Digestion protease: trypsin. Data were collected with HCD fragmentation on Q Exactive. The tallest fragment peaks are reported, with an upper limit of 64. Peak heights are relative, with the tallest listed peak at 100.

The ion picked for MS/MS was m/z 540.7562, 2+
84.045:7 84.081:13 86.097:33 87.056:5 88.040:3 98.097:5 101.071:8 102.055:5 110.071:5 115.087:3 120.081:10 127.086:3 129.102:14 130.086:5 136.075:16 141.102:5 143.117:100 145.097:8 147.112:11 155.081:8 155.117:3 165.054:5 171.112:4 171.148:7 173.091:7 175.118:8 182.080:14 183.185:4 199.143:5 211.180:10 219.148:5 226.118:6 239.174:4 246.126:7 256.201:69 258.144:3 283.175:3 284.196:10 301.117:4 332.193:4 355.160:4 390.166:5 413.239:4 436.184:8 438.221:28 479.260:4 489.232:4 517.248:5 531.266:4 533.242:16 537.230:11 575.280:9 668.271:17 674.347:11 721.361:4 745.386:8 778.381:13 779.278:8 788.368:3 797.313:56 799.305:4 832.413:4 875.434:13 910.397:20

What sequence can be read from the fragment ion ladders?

A neutral mass of 1079.498 Da follows from the precursor at m/z 540.7562 with charge 2+.

Starting from water plus a proton (19.018), the y series reads from the C-terminus:
y1 147.112: +128.094 = K
y3 436.184: +289.072 = possibly C(+57.02) + E (order not shown)
y4 537.230: +101.046 = T
y5 668.271: +131.041 = M
y6 797.313: +129.042 = E
y7 910.397: +113.084 = L/I
Last y ion to whole peptide (MH+): 170.11 = L/I with the terminal +57.02

b ladder, starting at 1.007 for a proton, read from the N-terminus:
b1 171.112: +170.105 = L/I with the terminal +57.02
b2 284.196: +113.084 = L/I
b3 413.239: +129.043 = E

The steps fix (+57.02)-LLEMT[289.072]K, where a mass stands for residues that they leave open. L stands for leucine or isoleucine, which have the same mass.

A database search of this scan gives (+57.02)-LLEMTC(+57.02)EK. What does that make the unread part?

Gap 289.072 -> C(+57.02)E (289.073)
Whole peptide: calculated 1079.499 Da, measured 1079.498.

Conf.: 0.85
Marked peaks: 84.045 immonium E-18, 84.081 immonium K-17, 86.097 immonium L/I, 102.055 immonium E, 129.102 y1-18, 130.086 y1-17, 143.117 a1, 147.112 y1, 171.112 b1, 256.201 a2, 258.144 y2-18, 284.196 b2, 413.239 b3, 436.184 y3, 537.230 y4, 668.271 y5, 797.313 y6, 910.397 y7